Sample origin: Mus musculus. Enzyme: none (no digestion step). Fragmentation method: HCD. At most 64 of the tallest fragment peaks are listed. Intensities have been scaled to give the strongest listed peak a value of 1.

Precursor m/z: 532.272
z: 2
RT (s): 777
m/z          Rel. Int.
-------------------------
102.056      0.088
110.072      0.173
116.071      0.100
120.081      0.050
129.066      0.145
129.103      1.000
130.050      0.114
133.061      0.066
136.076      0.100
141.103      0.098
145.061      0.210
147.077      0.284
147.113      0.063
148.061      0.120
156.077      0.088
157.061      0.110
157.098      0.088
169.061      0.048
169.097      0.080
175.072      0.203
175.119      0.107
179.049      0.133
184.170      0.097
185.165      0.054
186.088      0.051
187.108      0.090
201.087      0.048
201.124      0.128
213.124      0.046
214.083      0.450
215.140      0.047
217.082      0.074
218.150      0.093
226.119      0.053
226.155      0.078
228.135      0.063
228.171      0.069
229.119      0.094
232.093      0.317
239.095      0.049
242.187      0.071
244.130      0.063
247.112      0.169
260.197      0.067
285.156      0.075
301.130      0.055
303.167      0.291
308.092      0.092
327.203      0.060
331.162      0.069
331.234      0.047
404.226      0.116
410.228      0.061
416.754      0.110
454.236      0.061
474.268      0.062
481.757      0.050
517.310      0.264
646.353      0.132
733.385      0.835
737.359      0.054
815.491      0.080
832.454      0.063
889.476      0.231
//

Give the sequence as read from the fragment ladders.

A neutral mass of 1062.529 Da follows from the precursor at m/z 532.272 with charge 2+.

y ions: C-terminus first, starting mass water plus a proton (19.018):
y(n) 404.226: +385.208 = a stretch of undetermined residues
y(n) 517.310: +113.084 = L/I
y(n) 646.353: +129.043 = E
y(n) 733.385: +87.032 = S
y(n) 832.454: +99.069 = V
y(n) 889.476: +57.022 = G
Mass difference, last y ion to MH+: 174.06 = a gap that could be A + C, or S + S

b series, N-terminal end first, starting from the mass of a proton (1.007):
b2 175.072: +174.065 = a gap that could be A + C, or S + S
b3 232.093: +57.021 = G
b4 331.162: +99.069 = V

These steps get as far as [174.065 Da]GVSEL[385.208 Da], leaving the gaps open. Read L as L or I.

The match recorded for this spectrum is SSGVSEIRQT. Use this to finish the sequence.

174.065 = SS (calculated 174.064)
385.208 = RQT (calculated 385.207)
The peptide's calculated mass is 1062.531 Da.

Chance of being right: 0.99
Interpreted peaks: 102.056 = y1-H2O+ | 147.077 = a2+ | 157.061 = b2-H2O+ | 175.072 = b2+ | 214.083 = b3-H2O+ | 226.119 = internal-SGV-H2O | 232.093 = b3+ | 244.130 = internal-SGV | 303.167 = a4+ | 331.162 = b4+ | 404.226 = y3+ | 517.310 = y4+ | 646.353 = y5+ | 733.385 = y6+ | 832.454 = y7+ | 889.476 = y8+